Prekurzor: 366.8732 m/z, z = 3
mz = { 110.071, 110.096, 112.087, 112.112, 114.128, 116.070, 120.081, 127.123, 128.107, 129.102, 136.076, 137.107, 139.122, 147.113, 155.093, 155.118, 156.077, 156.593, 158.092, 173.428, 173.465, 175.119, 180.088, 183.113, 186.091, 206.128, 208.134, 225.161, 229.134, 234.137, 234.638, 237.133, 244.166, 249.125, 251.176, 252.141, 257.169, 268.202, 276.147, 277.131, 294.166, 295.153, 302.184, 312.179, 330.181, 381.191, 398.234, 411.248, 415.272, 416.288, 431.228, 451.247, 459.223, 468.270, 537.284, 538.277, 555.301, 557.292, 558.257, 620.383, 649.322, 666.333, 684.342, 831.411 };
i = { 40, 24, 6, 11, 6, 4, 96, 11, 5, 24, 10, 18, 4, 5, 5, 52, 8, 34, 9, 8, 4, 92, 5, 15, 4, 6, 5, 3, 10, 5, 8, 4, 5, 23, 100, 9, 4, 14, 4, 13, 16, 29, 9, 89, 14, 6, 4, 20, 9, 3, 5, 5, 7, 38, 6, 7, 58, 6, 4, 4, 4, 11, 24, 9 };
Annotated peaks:
175.12: y1+ +R
312.18: y2+ +H
156.59: y2++
411.25: y3+ +V
206.13: y3++
468.27: y4+ +G
234.64: y4++
555.30: y5+ +S
684.34: y6+ +E
831.41: y7+ +F
268.20: b2+ +(+26.02)-LK
415.27: b3+ +F
158.09: y1-NH3+
294.17: y2-H2O+
295.15: y2-NH3+
451.25: y4-NH3+
538.28: y5-NH3+
666.33: y6-H2O+
251.18: b2-NH3+
112.11: a1+
237.13: VH internal
381.19: SGVH internal
110.07: imm H
112.09: imm R-NH3
120.08: imm F
Top candidate: (+26.02)-LKFESGVHR, good
PTMs: an acetaldehyde adduct on the N-terminus; Error: -0.4 ppm; Bond coverage: 7 of 8; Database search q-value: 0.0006; From protein: Peptide chain release factor 1 (prfA, Q8R5W0); Organism: Fusobacterium nucleatum; Residues whose order the peaks leave open: L1-K2

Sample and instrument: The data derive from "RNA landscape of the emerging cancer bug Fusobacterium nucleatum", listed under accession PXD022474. Derived from Fusobacterium nucleatum subsp. nucleatum ATCC 23726. The sample: strain: ATCC 23726. Peptides were produced with trypsin as the protease. Spectra were recorded on Orbitrap Fusion using HCD fragmentation.